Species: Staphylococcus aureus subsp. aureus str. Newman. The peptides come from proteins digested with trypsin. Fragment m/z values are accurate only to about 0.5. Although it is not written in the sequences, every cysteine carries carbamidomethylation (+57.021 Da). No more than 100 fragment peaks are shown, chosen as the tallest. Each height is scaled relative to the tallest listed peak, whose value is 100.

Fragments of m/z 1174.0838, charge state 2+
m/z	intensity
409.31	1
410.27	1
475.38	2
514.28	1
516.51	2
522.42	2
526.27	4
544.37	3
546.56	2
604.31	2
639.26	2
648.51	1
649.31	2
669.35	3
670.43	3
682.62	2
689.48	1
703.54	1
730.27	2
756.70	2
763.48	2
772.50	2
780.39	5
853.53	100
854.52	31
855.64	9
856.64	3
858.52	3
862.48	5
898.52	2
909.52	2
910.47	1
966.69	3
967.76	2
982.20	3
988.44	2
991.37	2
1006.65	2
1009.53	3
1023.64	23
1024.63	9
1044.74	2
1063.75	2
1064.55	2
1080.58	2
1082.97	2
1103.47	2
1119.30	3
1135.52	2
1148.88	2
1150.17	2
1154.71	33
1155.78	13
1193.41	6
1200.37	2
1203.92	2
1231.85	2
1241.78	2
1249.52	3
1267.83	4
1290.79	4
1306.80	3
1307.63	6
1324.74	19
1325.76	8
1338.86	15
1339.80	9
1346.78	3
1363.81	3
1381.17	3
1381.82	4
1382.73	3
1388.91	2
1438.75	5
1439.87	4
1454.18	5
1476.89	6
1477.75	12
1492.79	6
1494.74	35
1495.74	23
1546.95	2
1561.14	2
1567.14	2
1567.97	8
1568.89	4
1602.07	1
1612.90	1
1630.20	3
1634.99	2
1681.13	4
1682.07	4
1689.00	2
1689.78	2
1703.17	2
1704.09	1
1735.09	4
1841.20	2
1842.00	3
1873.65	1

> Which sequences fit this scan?
FMDICIENGIMGIPSFLVYK
P(correct): 99%
Close rivals: none found

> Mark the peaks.
853.53 = y7, 1494.74 = b13, 1154.71 = y10, 854.52 = y7 13C, 1023.64 = y9, 1495.74 = b13 13C, 1324.74 = y12 or b11, 1155.78 = y10 13C, 1477.75 = b13-NH3, 1024.63 = y9 13C, 1567.97 = y14, 1476.89 = b13-H2O, 1193.41 = b10, 1438.75 = y13, 780.39 = b6, 1267.83 = y11, 1568.89 = y14 13C, 1439.87 = y13 13C, 1682.07 = y15 13C, 1381.82 = b12, 1681.13 = y15, 669.35 = y5, 966.69 = y8, 1363.81 = b12-H2O, 1382.73 = b12 13C, 1080.58 = b9, 909.52 = b7, 967.76 = y8 13C, 910.47 = b7 13C

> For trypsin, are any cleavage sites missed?
Count: 0.

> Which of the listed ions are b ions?
b6, b7, b9, b10, b12 and b13.

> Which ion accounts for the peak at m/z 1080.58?
m/z 1080.58: b9, the first 9 residues (FMDICIENG), charge 1+.